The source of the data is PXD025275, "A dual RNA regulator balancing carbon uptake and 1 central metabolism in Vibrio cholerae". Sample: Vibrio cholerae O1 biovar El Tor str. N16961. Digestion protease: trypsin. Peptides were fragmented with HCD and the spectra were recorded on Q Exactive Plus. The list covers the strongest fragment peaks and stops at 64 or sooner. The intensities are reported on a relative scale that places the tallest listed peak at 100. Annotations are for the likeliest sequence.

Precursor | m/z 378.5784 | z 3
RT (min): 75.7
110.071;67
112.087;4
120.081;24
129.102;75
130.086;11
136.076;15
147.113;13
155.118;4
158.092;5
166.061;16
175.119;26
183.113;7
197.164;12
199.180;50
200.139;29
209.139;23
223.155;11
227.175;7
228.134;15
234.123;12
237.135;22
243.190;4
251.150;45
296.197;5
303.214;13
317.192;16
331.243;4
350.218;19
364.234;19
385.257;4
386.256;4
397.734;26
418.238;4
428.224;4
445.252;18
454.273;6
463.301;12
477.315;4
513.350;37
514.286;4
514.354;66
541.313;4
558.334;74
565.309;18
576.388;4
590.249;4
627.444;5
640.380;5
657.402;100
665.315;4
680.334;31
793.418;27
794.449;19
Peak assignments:
- 657.402: y6
- 558.334: y5
- 110.071: imm H
- 199.180: a2
- 251.150: int. LH
- 397.734: y7 2+
- 175.119: y1
- 209.139: int. HV-CO
- 237.135: int. HV
- 364.234: int. ILH
- 794.449: y7
- 350.218: int. LHV
- 445.252: y4
- 317.192: y3
- 463.301: int. ILHV
- 223.155: int. LH-CO
- 227.175: b2
- 454.273: y8 2+
- 158.092: y1-NH3
- 640.380: y6-NH3
- 477.315: b4
- 112.087: imm R-NH3
- 541.313: y5-NH3
- 576.388: b5
- 428.224: y4-NH3
Best hit: IILHVLQAAR - near certain, 99%
Mods: none | Matched intensity: 56% | Backbone bonds with an ion: 7 of 9 | Protein match: HTH-type transcriptional repressor AllR (VC_A0029, Q9KND6) | Species: Vibrio cholerae | Stretches of unproven order: none